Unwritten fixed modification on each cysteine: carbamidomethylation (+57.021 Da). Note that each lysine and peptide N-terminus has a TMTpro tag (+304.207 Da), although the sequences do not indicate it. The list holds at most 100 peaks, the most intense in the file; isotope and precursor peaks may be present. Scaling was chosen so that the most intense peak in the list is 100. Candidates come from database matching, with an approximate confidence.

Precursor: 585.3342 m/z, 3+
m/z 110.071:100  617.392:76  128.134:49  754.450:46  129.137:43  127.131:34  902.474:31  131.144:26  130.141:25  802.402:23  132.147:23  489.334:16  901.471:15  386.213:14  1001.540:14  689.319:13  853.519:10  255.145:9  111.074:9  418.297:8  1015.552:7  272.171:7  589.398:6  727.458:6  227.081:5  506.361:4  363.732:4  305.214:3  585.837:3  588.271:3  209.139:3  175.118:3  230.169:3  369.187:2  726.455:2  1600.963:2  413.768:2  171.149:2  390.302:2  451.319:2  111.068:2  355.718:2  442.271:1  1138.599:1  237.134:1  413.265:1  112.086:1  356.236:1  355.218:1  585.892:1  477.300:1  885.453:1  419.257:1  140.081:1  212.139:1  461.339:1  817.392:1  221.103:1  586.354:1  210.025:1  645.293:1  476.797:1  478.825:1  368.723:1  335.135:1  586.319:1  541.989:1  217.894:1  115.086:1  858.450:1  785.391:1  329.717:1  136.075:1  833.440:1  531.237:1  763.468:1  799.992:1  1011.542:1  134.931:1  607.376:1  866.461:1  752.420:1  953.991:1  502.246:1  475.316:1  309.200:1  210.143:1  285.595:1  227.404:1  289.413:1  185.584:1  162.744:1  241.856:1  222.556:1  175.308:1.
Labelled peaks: 175.12 [y1], 272.17 [y2], 386.21 [y3], 588.27 [y5], 689.32 [y6], 802.40 [y7], 901.47 [y8], 418.30 [b1], 489.33 [b2], 617.39 [b3], 754.45 [b4], 853.52 [b5], 476.80 [b6(2+)], 255.15 [y2-17], 369.19 [y3-17], 368.72 [b4-18(2+)], 390.30 [a1], 461.34 [a2], 589.40 [a3], 726.46 [a4], 209.14 [internal HV-28], 237.13 [internal HV], 110.07 [immonium H], 112.09 [immonium R-17], 305.21 [whole tag], 127.13 [reporter], 128.13 [reporter], 129.14 [reporter], 130.14 [reporter], 131.14 [reporter], 132.15 [reporter], 111.07 [immonium H 13C], 210.14 [internal HV-28 13C]
Sequence: LAQHVVLTSDNPR (99%)
Mods: only the fixed ones | Bond coverage: 11 of 12 | Residues the ladder does not order: S9-D10

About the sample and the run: The protease used was trypsin. The measurements were made on Orbitrap Exploris 480. Fragment peaks have been charge-reduced to 1+ wherever their charge could be determined.